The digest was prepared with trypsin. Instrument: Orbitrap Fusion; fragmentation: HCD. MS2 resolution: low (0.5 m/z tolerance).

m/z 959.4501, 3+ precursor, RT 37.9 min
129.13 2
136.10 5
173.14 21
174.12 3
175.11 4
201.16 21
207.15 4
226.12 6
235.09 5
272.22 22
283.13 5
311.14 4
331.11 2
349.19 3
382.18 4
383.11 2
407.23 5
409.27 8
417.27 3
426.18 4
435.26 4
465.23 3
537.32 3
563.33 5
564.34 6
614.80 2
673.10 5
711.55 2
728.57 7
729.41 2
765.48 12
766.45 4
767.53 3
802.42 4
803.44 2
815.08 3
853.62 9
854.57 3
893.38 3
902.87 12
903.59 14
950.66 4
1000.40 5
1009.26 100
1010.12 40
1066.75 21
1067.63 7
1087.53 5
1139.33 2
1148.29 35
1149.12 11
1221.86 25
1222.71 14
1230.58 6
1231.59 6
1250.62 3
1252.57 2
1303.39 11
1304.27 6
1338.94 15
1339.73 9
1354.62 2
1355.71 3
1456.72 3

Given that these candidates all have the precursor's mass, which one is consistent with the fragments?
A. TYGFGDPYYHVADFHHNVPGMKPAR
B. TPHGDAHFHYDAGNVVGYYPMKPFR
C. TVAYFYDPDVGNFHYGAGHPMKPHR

TVAYFYDPDVGNFHYGAGHPMKPHR, choice C. Match counts for b and y ions: 1 for A, 4 for B and 19 for C.

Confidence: very strong, 99%
Fragment assignments:
mz,ion
136.10,imm Y
173.14,a2
175.11,y1
201.16,b2
272.22,b3
407.23,a4
409.27,y3
417.27,b4-H2O
435.26,b4
537.32,y4
564.34,b5-H2O
765.48,y6
766.45,y6 iso1
853.62,y15++
902.87,y16++
1009.26,y18++
1066.75,y19++
1087.53,y10
1148.29,y20++
1221.86,y21++
1250.62,y11
1303.39,y22++
1338.94,y23++